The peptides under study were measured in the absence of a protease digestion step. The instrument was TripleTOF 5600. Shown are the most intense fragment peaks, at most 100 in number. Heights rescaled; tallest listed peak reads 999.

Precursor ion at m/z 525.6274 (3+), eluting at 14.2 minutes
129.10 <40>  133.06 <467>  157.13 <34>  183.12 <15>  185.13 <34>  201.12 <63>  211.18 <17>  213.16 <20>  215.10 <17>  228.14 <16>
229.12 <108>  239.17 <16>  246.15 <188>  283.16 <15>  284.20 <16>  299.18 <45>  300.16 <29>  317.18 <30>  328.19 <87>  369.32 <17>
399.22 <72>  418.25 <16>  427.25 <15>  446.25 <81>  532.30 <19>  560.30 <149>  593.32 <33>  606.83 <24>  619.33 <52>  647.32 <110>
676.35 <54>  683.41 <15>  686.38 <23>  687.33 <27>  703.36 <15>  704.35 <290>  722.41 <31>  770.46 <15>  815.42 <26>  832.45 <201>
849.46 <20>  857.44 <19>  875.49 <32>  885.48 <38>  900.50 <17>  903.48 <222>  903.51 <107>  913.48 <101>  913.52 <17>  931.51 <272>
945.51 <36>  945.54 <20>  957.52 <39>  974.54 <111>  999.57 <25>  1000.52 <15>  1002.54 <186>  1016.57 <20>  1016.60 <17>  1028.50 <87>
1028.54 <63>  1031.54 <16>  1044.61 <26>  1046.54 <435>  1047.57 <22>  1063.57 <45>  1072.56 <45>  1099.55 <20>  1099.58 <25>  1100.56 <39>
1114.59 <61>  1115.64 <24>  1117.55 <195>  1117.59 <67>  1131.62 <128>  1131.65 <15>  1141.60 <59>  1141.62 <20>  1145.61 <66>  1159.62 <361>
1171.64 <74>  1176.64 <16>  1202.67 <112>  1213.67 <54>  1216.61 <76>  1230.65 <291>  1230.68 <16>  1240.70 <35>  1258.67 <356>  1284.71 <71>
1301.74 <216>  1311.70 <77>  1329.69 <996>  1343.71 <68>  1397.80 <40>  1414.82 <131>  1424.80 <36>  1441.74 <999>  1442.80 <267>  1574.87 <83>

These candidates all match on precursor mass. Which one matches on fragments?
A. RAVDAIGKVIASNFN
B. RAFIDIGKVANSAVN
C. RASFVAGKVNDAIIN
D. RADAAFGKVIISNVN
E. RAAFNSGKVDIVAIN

RAAFNSGKVDIVAIN, labeled E.

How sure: 99%
Identified fragments: y1 133.06 | y2 246.15 | y3 317.18 | b2 228.14 | b3 299.18 | b4 446.25 | b5 560.30 | b6 647.32 | b7 704.35 | b8 832.45 | b9 931.51 | b10 1046.54 | b11 1159.62 | b12 1258.67 | b14 1442.80 | y2-NH3 229.12 | y3-NH3 300.16 | y4-NH3 399.22 | y13-H2O 1329.69 | b7-NH3 687.33 | b8-NH3 815.42 | b10-H2O 1028.54 | b11-H2O 1141.60 | b12-H2O 1240.70 | b13-H2O 1311.70 | b14-H2O 1424.80 | a5 532.30 | a6 619.33 | a7 676.35 | a9 903.51 | a14 1414.82 | p 1574.87 | internal-AI-CO 157.13 | internal-AI 185.13 | internal-IV 213.16 | internal-VD 215.10 | internal-IVA 284.20 | internal-VDI 328.19